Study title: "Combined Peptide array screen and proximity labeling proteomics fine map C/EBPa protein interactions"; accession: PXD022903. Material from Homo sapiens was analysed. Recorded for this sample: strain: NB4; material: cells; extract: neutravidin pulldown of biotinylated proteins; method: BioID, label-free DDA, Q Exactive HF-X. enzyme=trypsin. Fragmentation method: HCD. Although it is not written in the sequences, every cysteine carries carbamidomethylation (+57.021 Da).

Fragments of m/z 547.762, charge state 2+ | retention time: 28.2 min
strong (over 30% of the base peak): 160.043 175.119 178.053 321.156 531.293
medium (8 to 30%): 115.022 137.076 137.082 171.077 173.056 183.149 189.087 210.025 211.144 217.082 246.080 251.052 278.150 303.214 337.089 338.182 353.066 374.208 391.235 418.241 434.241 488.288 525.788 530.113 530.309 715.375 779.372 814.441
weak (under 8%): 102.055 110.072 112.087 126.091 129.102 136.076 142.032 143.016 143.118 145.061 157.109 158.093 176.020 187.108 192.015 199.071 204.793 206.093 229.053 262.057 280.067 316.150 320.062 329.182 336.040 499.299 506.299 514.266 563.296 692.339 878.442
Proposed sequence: TDVSEQLM[+15.9949]R
Match probability: 99%
Mods: oxidation on M8
Elemental formula: C43H75N13O18S
Monoisotopic mass: 1093.5074 Da
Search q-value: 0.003
Taxon: Homo sapiens
Neutral mass: 1093.509 Da
Cleavage: one end was not made by the enzyme
Stretches of unproven order: T1-D2, Q6-M8
Fragment assignments: y1 175.119, y4 563.296, y5 692.339, y6 779.372, y7 878.442, b2 217.082, b3 316.150, y1-H2O 157.109, y1-NH3 158.093, y4-CH4SO 499.299, y6-CH4SO 715.375, y7-CH4SO 814.441, b2-H2O 199.071, a2 189.087, immonium E 102.055, immonium R-NH3 112.087